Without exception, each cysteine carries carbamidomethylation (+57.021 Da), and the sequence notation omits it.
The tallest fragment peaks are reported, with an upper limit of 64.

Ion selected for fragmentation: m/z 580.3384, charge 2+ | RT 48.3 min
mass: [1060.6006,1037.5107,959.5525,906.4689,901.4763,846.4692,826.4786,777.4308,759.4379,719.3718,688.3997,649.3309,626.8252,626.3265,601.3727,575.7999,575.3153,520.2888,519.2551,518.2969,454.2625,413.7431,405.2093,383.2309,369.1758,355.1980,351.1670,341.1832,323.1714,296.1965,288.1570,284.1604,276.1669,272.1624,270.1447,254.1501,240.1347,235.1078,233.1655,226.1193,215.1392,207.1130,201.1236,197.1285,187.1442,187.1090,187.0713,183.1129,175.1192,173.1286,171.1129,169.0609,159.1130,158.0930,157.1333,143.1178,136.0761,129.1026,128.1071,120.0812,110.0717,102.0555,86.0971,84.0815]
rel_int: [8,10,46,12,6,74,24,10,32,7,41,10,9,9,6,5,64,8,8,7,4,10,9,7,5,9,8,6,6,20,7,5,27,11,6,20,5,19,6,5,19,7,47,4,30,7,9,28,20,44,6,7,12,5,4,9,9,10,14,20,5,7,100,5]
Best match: VTLSALGIETR [secure, 99%]
Modified residues: none; Elemental formula: C50H90N14O17; Theoretical neutral mass: 1158.6608 Da; Error: +1.2 ppm; Bond coverage: 10 of 10; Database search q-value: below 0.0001; Protein match: DNA 3'-5' helicase (FRAAL6329, Q0RC75); Protein's organism: Frankia alni; Neutral mass: 1158.662 Da; Order not shown by the fragments: none
Peak annotations: y1 175.1192, y2 276.1669, y3 405.2093, y4 518.2969, y5 575.3153, y6 688.3997, y7 759.4379, y8 846.4692, y9 959.5525, y10 1060.6006, b2 201.1236, y1-NH3 158.0930, b2-H2O 183.1129, b3-H2O 296.1965, b4-H2O 383.2309, b5-H2O 454.2625, a2 173.1286, LG-CO internal 143.1178, LG internal 171.1129, TL-CO internal 187.1442, TL-H2O internal 197.1285, TL internal 215.1392, LSA-H2O internal 254.1501, LSA internal 272.1624, L/I immonium 86.0971, E immonium 102.0555
Probable second peptide in the scan: EGISVTLMEKETFPR (3+), giving b2 187.0713, y4 520.2888, y5 649.3309, y6 777.4308, y7 906.4689, y8 1037.5107

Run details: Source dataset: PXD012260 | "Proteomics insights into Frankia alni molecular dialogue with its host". Sample source (organism): Frankia alni ACN14a. Proteins briefly run into SDS-PAGE, excised as a single band, trypsin-digested; peptides analysed by nanoLC-MS/MS on a Q Exactive HF. Sample details: strain: ACN14a. Digestion: trypsin.